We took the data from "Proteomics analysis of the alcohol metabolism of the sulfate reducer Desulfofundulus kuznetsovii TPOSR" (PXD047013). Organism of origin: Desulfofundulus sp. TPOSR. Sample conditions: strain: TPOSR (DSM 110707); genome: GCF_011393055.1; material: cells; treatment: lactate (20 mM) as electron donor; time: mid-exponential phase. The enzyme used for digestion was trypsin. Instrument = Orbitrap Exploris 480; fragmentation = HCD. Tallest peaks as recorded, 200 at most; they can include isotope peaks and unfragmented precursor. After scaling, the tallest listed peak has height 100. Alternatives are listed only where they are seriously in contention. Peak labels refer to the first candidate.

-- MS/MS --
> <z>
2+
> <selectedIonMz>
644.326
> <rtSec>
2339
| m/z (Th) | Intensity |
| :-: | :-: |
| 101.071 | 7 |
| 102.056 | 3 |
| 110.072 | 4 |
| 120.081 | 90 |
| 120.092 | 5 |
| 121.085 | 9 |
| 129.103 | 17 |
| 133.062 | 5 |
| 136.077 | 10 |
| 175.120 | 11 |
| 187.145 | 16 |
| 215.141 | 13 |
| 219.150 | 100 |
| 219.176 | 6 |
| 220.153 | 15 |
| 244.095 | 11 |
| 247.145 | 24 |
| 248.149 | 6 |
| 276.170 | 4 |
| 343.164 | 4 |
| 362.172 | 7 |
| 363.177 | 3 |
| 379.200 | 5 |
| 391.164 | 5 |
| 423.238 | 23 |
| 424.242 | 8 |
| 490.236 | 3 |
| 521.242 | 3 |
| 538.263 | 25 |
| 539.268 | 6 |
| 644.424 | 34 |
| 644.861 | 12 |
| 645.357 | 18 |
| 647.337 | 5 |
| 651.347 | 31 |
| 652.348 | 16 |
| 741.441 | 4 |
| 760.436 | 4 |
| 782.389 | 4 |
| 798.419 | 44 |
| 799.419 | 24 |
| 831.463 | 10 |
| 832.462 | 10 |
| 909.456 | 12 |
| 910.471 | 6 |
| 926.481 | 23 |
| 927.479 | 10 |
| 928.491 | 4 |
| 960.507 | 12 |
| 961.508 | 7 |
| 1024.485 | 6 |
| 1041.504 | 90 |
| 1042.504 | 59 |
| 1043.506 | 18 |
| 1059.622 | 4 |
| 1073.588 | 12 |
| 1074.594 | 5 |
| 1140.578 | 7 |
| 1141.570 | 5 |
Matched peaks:
y1 +R 175.12
y2 +T 276.17
y3 +F 423.24
y4 +D 538.26
y5 +L 651.35
y6 +F 798.42
y7 +Q 926.48
y8 +D 1041.50
y9 +V 1140.58
b2 +FV 247.15
b3 +D 362.17
b4 +Q 490.24
y4-NH3 521.24
y7-NH3 909.46
y8-NH3 1024.49
a2 219.15
internal-DQ 244.10
internal-VDQ 343.16
internal-DQF 391.16
Q immonium 101.07
F immonium 120.08
F immonium iso1 121.09
a2 iso1 220.15
b2 iso1 248.15
b3 iso1 363.18
y3 iso1 424.24
y4 iso1 539.27
y5 iso1 652.35
y6 iso1 799.42
y7 iso1 927.48
y8 iso1 1042.50
y8 iso2 1043.51
Interpretation: FVDQFLDFTR
Estimated confidence: 99%
Chemical formula: C61H86N14O17 | Monoisotopic mass: 1286.6295 Da | Cleavages seen: 9 of 9 | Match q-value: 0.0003 | Source protein: Probable 6-oxopurine nucleoside phosphorylase (SAMN02745219_01221, A0A1M6EJX7) | Observed mass: 1286.637 Da | Peptide ends: one end was not made by the enzyme